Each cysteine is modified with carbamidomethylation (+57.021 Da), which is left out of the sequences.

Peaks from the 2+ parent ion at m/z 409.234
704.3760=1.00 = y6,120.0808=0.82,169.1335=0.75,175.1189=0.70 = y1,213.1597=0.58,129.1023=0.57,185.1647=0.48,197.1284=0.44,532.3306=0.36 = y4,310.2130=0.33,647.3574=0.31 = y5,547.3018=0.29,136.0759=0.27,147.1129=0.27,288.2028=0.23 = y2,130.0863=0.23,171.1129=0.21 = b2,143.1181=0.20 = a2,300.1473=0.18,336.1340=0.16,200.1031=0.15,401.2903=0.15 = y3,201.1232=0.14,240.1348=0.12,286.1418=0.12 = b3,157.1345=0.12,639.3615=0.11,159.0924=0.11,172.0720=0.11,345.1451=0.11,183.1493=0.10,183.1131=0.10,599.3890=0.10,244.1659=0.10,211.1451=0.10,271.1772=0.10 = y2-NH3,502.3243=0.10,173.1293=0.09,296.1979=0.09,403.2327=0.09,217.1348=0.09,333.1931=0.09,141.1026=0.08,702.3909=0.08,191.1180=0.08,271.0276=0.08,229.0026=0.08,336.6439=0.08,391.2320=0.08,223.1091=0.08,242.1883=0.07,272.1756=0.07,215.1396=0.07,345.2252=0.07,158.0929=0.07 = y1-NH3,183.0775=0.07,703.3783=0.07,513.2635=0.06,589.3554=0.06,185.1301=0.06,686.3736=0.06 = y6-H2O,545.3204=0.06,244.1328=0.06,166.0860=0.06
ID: LGDMILR [0.99]
Elemental formula: C35H64N10O10S | Explained intensity: 28% | Bond coverage: 6 of 6 | Order not shown by the fragments: none

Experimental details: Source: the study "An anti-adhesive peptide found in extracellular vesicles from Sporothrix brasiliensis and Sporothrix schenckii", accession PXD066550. The specimen is from Sporothrix sp. The proteins underwent trypsin digestion. Instrument used: Orbitrap Exploris 480. Fragmentation used: HCD.